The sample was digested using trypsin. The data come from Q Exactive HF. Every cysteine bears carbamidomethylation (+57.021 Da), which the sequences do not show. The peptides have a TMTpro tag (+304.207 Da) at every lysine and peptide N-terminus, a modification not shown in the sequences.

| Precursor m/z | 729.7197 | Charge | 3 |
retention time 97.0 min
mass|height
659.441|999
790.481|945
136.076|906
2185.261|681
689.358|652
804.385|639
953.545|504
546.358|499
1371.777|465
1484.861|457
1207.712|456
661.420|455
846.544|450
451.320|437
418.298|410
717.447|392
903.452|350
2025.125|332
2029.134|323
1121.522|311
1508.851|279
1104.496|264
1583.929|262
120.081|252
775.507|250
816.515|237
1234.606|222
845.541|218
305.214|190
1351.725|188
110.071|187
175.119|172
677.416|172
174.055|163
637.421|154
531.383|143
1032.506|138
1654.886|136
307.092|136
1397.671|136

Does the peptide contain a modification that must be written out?
Yes. The peptide carries the following: dioxidation on W7.

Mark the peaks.
y1 175.119, y7 689.358, y8 804.385, y9 903.452, y10 1121.522, y11 1234.606, y12 1397.671, b1 418.298, b2 546.358, b3 659.441, b4 790.481, b5 953.545, y10-NH3 1104.496, immonium Y 136.076, cleaved tag 305.214

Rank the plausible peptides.
#1 IQLMYIW(diox)VDGTGEGLR (prob. 0.90)